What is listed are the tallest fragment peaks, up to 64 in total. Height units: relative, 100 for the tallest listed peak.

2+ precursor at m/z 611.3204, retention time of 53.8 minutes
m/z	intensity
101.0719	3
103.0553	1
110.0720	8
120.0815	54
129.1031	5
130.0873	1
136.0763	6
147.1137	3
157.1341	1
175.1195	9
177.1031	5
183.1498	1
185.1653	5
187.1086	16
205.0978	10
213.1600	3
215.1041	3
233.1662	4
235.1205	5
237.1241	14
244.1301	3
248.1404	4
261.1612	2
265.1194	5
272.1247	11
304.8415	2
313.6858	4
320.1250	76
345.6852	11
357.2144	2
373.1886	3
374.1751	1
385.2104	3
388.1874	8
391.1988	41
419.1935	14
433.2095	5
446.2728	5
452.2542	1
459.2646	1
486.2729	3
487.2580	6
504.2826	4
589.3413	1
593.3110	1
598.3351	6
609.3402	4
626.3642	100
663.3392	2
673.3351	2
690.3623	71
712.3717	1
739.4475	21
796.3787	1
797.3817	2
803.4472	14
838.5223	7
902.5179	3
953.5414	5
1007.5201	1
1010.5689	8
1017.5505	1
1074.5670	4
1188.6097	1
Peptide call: FGDVIPM(ox)SLAR
How sure: 0.99
PTMs: oxidation on M7 | Chemical formula: C54H88N14O16S | Calculated monoisotopic mass: 1220.6223 Da | Explained intensity: 81% | Backbone bonds with an ion: 8 of 10 | Order taken from the database: S8-A10
Assigned peaks:
immonium F 120.0815
y1 175.1195
a2 177.1031
internal-VI-CO 185.1653
internal-DV-CO 187.1086
b2 205.0978
internal-VI 213.1600
internal-DV 215.1041
internal-GDV 272.1247
y6-CH4SO²⁺ 313.6858
b3 320.1250
y6²⁺ 345.6852
internal-GDVI 385.2104
a4 391.1988
b4 419.1935
y4 446.2728
y5 593.3110
y6-CH4SO 626.3642
y6-NH3 673.3351
y6 690.3623
b7-CH4SO 712.3717
y7-CH4SO 739.4475
y7 803.4472
y8-CH4SO 838.5223
y8 902.5179
y9-CH4SO 953.5414
y10-CH4SO 1010.5689
y9 1017.5505
y10 1074.5670

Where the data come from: The sample analysed here came from Homo sapiens. Recorded for this sample: material: liver tissue; method: LC-MS/MS, Q Exactive HF. The proteins were cleaved with trypsin. Spectra were acquired by HCD fragmentation.